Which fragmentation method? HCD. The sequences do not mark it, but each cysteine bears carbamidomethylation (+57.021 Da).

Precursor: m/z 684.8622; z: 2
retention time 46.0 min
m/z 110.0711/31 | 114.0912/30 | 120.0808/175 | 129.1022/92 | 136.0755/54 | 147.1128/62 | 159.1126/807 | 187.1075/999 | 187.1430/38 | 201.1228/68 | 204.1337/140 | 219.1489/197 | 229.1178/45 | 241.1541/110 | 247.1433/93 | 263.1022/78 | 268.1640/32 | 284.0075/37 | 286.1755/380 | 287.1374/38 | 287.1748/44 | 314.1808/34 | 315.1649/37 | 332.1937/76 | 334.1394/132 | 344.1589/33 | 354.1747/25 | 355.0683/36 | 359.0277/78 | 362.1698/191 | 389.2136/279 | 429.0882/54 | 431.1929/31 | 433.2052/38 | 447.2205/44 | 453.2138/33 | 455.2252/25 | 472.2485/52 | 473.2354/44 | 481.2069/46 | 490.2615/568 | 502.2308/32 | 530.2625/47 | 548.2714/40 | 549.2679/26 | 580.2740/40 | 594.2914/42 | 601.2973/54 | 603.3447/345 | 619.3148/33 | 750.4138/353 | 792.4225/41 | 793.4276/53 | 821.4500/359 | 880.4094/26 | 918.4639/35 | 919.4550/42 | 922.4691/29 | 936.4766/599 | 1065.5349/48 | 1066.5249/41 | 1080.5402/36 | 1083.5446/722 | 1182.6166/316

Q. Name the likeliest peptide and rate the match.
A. SVVFDAFITGQGK
Assignment confidence: confident
Alternative assignments: none found

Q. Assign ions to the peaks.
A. 147.1128 y1; 204.1337 y2; 332.1937 y3; 389.2136 y4; 490.2615 y5; 603.3447 y6; 750.4138 y7; 821.4500 y8; 936.4766 y9; 1083.5446 y10; 1182.6166 y11; 187.1075 b2; 286.1755 b3; 548.2714 b5; 129.1022 y1-H2O; 314.1808 y3-H2O; 315.1649 y3-NH3; 472.2485 y5-H2O; 473.2354 y5-NH3; 918.4639 y9-H2O; 919.4550 y9-NH3; 1065.5349 y10-H2O; 1066.5249 y10-NH3; 268.1640 b3-H2O; 530.2625 b5-H2O; 601.2973 b6-H2O; 159.1126 a2; 219.1489 VF-CO internal; 247.1433 VF internal; 263.1022 FD internal; 334.1394 FDA internal; 344.1589 TGQG internal; 362.1698 VFD internal; 433.2052 VFDA internal; 447.2205 DAFI internal; 481.2069 FDAF internal; 120.0808 Imm-F

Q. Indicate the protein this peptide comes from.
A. GPI-anchor transamidase component PIGT (PIGT, Q969N2), residues 243 to 255.

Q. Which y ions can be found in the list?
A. y1, y2, y3, y4, y5, y6, y7, y8, y9, y10 and y11.

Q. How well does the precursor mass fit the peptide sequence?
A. That is an error of +1.0 ppm, since the calculated m/z is 684.8615.